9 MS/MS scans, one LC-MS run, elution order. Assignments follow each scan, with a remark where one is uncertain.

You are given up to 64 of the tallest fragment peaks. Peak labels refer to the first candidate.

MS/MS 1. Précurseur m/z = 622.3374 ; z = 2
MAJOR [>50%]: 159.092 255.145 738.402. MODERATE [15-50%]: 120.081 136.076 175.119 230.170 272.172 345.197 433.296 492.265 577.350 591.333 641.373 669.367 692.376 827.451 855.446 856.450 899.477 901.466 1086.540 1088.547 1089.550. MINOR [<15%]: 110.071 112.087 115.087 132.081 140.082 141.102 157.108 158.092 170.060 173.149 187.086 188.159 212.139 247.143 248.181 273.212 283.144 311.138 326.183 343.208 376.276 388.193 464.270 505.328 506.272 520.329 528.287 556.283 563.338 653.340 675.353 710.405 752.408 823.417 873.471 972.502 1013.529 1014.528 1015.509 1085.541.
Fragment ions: 175.12 -> y1; 272.17 -> y2; 343.21 -> y3; 506.27 -> y4; 653.34 -> y5; 752.41 -> y6; 899.48 -> y7; 345.20 -> b1; 492.27 -> b2; 591.33 -> b3; 738.40 -> b4; 901.47 -> b5; 972.50 -> b6; 157.11 -> y1-H2O; 158.09 -> y1-NH3; 255.15 -> y2-NH3; 326.18 -> y3-NH3; 464.27 -> a2; 563.34 -> a3; 710.41 -> a4; 873.47 -> a5; 247.14 -> internal FV; 283.14 -> internal FY-CO; 311.14 -> internal FY; 112.09 -> imm. R-NH3; 120.08 -> imm. F; 136.08 -> imm. Y; 230.17 -> intact tag
Rank 1: (tmt)-DFVFYAPR
Confidence: 99%
Other candidates: none in contention

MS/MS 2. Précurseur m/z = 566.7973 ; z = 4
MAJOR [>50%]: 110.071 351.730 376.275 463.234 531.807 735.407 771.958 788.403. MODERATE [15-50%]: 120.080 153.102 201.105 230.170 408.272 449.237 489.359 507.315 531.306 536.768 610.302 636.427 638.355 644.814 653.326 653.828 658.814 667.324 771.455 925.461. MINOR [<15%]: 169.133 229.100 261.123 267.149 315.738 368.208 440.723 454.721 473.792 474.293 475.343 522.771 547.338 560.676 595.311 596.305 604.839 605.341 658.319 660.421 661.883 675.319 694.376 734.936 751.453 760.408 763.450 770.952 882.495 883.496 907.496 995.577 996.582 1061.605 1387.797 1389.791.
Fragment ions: 376.28 -> y1; 507.32 -> y2; 638.36 -> y3; 735.41 -> y4; 368.21 -> y4++; 675.32 -> b6; 788.40 -> b7; 925.46 -> b8; 463.23 -> b8++; 536.77 -> b9++; 610.30 -> b10++; 667.32 -> b11++; 454.72 -> b8-NH3++; 658.32 -> b11-H2O++; 658.81 -> b11-NH3++; 760.41 -> a7; 201.11 -> internal PM-CO; 229.10 -> internal PM; 110.07 -> imm. H; 120.08 -> imm. F; 230.17 -> intact tag
Rank 1: QDRFAGLHFFNPVPMMK(tmt)
Confidence: 99%
Other candidates: none in contention

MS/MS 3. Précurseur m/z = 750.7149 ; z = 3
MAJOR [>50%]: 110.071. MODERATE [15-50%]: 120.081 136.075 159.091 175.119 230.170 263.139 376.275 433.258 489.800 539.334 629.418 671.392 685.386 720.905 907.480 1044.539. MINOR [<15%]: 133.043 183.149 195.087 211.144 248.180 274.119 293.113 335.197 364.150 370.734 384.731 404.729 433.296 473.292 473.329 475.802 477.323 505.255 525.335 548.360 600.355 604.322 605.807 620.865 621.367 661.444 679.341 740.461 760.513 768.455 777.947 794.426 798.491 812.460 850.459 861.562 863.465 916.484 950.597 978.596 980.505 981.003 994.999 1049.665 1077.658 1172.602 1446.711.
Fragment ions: 263.14 -> y2; 473.29 -> b2; 794.43 -> b5; 120.08 -> imm. F; 136.08 -> imm. Y; 230.17 -> intact tag
Rank 1: K(tmt)DFSSVFQYLREEEPF
Confidence: 25%
Other candidates: (tmt)-KDFSSVFQYLREEEPF, 5%; something else, 70%
Too few site-determining ions to place the modification firmly.

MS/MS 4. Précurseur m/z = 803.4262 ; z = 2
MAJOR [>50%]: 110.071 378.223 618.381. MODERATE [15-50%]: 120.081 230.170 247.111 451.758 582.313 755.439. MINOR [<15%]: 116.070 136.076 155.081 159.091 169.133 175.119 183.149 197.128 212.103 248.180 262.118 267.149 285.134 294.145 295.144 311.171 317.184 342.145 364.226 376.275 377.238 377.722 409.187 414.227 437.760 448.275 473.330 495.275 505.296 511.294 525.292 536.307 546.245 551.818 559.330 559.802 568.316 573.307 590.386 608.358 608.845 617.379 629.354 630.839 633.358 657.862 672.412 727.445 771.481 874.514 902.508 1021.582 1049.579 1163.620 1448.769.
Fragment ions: 247.11 -> y2; 377.24 -> b1; 448.28 -> b2; 505.30 -> b3; 618.38 -> b4; 755.44 -> b5; 902.51 -> b6; 451.76 -> b6++; 1049.58 -> b7; 525.29 -> b7++; 1163.62 -> b8; 582.31 -> b8++; 630.84 -> b9++; 573.31 -> b8-H2O++; 590.39 -> a4; 727.45 -> a5; 874.51 -> a6; 1021.58 -> a7; 169.13 -> internal PV-CO; 197.13 -> internal PV; 212.10 -> internal NP; 262.12 -> internal FN; 267.15 -> internal FF-CO; 285.13 -> internal HF; 295.14 -> internal FF; 311.17 -> internal NPV; 409.19 -> internal FFN; 546.25 -> internal HFFN; 110.07 -> imm. H; 120.08 -> imm. F; 230.17 -> intact tag
Rank 1: (tmt)-FAGLHFFNPVPM
Confidence: 99%
Other candidates: none in contention

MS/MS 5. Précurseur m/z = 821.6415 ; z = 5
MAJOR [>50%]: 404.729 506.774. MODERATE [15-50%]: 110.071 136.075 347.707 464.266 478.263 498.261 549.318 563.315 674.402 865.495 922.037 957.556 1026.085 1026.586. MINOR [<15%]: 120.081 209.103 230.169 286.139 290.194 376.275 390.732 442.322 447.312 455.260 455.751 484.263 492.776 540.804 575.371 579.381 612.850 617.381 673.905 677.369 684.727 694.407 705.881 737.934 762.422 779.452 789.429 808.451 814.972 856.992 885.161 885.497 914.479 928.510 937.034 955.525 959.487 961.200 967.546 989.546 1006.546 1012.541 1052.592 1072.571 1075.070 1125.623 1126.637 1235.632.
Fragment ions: 376.28 -> y1; 617.38 -> y4; 674.40 -> y5; 789.43 -> y6; 989.55 -> y8; 673.91 -> y9++; 737.93 -> y10++; 914.48 -> y13++; 1006.55 -> y15++; 1075.07 -> y16++; 442.32 -> b2; 579.38 -> b3; 290.19 -> b3++; 694.41 -> b4; 347.71 -> b4++; 808.45 -> b5; 404.73 -> b5++; 955.53 -> b6; 478.26 -> b6++; 1012.54 -> b7; 506.77 -> b7++; 1125.62 -> b8; 563.32 -> b8++; 612.85 -> b9++; 677.37 -> b10++; 705.88 -> b11++; 762.42 -> b12++; 779.45 -> y11-H3PO4++; 814.97 -> y12-H3PO4++; 865.50 -> y13-H3PO4++; 922.04 -> y14-H3PO4++; 957.56 -> y15-H3PO4++; 1026.09 -> y16-H3PO4++; 498.26 -> b7-NH3++; 209.10 -> internal HA; 286.14 -> internal VEG; 110.07 -> imm. H; 120.08 -> imm. F; 230.17 -> intact tag; 1026.59 -> y16-H3PO4++ iso1
Rank 1: (tmt)-VIHDNFGIVEGLMTTVHAITAT(ph)QK(tmt)TVDGPSGK(tmt)
Confidence: 90%
Other candidates: (tmt)-VIHDNFGIVEGLMTTVHAIT(ph)ATQK(tmt)TVDGPSGK(tmt), 5%
Too few site-determining ions to place the modification firmly.

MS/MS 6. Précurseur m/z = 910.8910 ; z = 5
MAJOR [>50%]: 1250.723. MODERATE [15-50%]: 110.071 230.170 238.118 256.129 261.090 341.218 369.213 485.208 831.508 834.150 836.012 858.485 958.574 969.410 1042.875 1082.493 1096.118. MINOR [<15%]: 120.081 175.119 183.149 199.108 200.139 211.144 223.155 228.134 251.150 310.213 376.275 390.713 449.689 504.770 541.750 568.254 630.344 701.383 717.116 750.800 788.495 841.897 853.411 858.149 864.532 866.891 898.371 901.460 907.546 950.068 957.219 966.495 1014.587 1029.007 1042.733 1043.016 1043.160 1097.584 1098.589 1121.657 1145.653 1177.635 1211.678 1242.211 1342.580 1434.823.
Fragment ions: 175.12 -> y1; 958.57 -> y6; 836.01 -> y10++; 950.07 -> y12++; 1014.59 -> y13++; 1096.12 -> y14++; 1145.65 -> y15++; 1250.72 -> y17++; 834.15 -> y17+++; 1434.82 -> y21++; 251.15 -> b2; 568.25 -> b5; 898.37 -> b8; 449.69 -> b8++; 969.41 -> b9; 485.21 -> b9++; 1082.49 -> b10; 541.75 -> b10++; 1342.58 -> b12; 841.90 -> b15++; 1242.21 -> y17-NH3++; 223.16 -> a2; 183.15 -> internal LP-CO; 199.11 -> internal PT; 200.14 -> internal LN-CO; 211.14 -> internal LP; 228.13 -> internal LN; 238.12 -> internal PTG-H2O; 256.13 -> internal PTG; 261.09 -> internal ME; 310.21 -> internal PIV; 341.22 -> internal LNL; 369.21 -> internal LPTG; 110.07 -> imm. H; 230.17 -> intact tag
Rank 1: HLEGMSDQAIMELNLPTGIPIVYELDQNLK(tmt)PTK(tmt)PMR
Confidence: 90%
Other candidates: none in contention

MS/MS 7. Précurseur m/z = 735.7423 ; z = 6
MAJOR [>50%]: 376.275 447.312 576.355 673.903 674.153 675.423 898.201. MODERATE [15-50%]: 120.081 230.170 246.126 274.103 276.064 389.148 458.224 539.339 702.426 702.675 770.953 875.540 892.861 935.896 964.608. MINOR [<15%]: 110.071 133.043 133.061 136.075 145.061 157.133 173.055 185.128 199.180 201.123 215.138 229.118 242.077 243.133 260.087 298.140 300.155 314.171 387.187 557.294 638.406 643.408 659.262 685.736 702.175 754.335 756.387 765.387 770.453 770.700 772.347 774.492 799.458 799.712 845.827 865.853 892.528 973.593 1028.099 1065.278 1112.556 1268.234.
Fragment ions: 376.28 -> y1; 539.34 -> y2; 638.41 -> y3; 964.61 -> y12++; 643.41 -> y12+++; 865.85 -> y18+++; 898.20 -> y19+++; 935.90 -> y20+++; 973.59 -> y21+++; 1065.28 -> y23+++; 173.06 -> b2; 260.09 -> b3; 242.08 -> b3-H2O; 659.26 -> b8-H2O; 772.35 -> b9-H2O; 145.06 -> a2; 300.16 -> internal ALD; 314.17 -> internal LEA; 389.15 -> internal LDC(cam); 133.04 -> imm. C(cam); 136.08 -> imm. Y; 230.17 -> intact tag
Rank 1: DGSASGTTLLEALDC(cam)ILPPTRPTDK(tmt)PLRLPLQDVYK(tmt)
Confidence: 90%
Other candidates: none in contention

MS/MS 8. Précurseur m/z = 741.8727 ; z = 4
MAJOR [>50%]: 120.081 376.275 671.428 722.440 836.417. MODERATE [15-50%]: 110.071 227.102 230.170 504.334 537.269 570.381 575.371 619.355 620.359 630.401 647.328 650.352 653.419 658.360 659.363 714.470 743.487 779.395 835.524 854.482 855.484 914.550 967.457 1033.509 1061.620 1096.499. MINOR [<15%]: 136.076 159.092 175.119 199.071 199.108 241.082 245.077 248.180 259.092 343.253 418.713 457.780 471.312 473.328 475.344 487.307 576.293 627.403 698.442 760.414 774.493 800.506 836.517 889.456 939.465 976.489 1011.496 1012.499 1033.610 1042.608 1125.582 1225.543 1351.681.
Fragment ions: 376.28 -> y1; 504.33 -> y2; 575.37 -> y3; 722.44 -> y4; 835.52 -> y5; 537.27 -> b2; 650.35 -> b3; 779.40 -> b4; 836.42 -> b5; 487.31 -> y2-NH3; 120.08 -> imm. F; 230.17 -> intact tag
Rank 1: (tmt)-FC(cam)LEGM(ox)EESGSEGLDELIFAQK(tmt) picked at isotope +1
Confidence: 90%
Other candidates: none in contention

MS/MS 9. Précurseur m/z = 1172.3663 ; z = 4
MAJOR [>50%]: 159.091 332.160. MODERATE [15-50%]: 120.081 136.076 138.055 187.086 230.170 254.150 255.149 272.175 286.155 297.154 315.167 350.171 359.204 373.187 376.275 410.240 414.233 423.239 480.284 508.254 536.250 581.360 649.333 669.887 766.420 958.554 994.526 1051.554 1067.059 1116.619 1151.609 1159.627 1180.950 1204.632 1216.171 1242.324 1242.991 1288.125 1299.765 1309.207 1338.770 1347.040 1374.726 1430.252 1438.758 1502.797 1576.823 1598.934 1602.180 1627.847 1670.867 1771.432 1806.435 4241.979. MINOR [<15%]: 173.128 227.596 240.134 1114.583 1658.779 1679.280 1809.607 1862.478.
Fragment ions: 376.28 -> y1; 1338.77 -> y10; 669.89 -> y10++; 1159.63 -> y16++; 1216.17 -> y17++; 1309.21 -> y18++; 1374.73 -> y19++; 1438.76 -> y20++; 1502.80 -> y21++; 1151.61 -> y25+++; 1862.48 -> y28++; 350.17 -> b3; 536.25 -> b4; 649.33 -> b5; 1430.25 -> y20-NH3++; 332.16 -> b3-H2O; 508.25 -> a4; 315.17 -> internal IGGS; 373.19 -> internal SVW; 120.08 -> imm. F; 136.08 -> imm. Y; 159.09 -> imm. W; 230.17 -> intact tag
Rank 1: YSVWIGGSILASLSTFQQMWISK(tmt)QEYDESGPSIVHRK(tmt)
Confidence: 90%
Other candidates: none in contention

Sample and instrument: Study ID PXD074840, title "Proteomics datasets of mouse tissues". The sample originates from Mus musculus. The sample: strain: C57BL/6N; sex: male and female mixed in TMT set. Digestion was done with trypsin. Which instrument and fragmentation? Orbitrap Exploris 240 and HCD.